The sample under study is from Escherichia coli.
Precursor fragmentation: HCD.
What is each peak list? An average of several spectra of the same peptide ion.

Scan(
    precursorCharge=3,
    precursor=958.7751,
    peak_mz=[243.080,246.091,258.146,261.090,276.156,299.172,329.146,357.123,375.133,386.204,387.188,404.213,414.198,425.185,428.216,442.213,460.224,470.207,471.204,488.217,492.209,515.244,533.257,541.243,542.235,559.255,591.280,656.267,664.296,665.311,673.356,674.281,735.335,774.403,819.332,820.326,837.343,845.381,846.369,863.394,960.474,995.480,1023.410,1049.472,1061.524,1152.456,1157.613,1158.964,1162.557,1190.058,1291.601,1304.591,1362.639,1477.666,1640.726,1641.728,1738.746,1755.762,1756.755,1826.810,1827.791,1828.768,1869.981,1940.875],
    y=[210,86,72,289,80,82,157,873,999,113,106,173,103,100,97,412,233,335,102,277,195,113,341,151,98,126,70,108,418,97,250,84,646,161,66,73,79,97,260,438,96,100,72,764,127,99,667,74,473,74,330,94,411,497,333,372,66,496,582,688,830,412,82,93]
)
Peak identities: 276.16 -> y2, 404.21 -> y3, 533.26 -> y4, 664.30 -> y5, 735.34 -> y6, 863.39 -> y7, 1049.47 -> y8, 1162.56 -> y9, 1291.60 -> y10, 1362.64 -> y11, 1477.67 -> y12, 1640.73 -> y13, 1755.76 -> y14, 258.15 -> y2-18, 386.20 -> y3-18, 387.19 -> y3-17, 515.24 -> y4-18, 845.38 -> y7-18, 846.37 -> y7-17, 243.08 -> internal-ME-18, 261.09 -> internal-ME, 299.17 -> internal-NIA, 414.20 -> internal-NIAD, 1641.73 -> y13 isotope, 1756.76 -> y14 isotope
Proposed sequence: M(ox)LKREM(ox)NIADYDAELWQAMEQEK (prob. 99%)
PTMs: oxidation on M1 and oxidation on M6
Calculated monoisotopic mass: 2873.3034 Da
Share of listed intensity explained: 47%
Bonds covered: 13 of 22
Species: Escherichia coli